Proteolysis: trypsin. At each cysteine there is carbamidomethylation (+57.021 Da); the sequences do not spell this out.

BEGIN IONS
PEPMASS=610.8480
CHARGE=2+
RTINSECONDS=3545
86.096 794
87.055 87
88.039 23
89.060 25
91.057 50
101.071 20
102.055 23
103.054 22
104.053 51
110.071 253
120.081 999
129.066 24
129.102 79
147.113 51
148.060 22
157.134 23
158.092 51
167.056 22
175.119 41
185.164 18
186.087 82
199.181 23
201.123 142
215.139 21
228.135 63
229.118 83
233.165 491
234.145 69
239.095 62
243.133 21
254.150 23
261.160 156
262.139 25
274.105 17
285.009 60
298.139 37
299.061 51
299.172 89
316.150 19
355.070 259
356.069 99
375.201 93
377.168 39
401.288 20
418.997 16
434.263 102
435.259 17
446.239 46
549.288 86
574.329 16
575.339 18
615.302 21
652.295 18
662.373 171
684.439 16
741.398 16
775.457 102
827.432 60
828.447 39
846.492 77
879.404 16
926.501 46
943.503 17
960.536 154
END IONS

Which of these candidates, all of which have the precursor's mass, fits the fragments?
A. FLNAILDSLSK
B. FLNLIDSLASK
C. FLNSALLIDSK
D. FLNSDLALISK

Option: A; peptide: FLNAILDSLSK. b and y ions that find a matching peak: 11 for A, 6 for B, 7 for C and 6 for D.

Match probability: 99%
Identified fragments:
- 120.08: F immonium
- 86.10: L/I immonium
- 233.17: a2
- 662.37: y6
- 261.16: b2
- 960.54: y9
- 201.12: int(SL)
- 434.26: y4
- 775.46: y7
- 375.20: b3
- 299.17: int(LNA)
- 87.06: N immonium
- 549.29: y5
- 229.12: int(LD)
- 186.09: int(NA)
- 129.10: y1-H2O
- 846.49: y8
- 234.15: y2
- 228.14: int(LN)
- 147.11: y1
- 158.09: int(NA-CO)
- 446.24: b4
- 298.14: int(LDS-H2O)
- 88.04: D immonium
- 316.15: int(LDS)
- 943.50: y9-NH3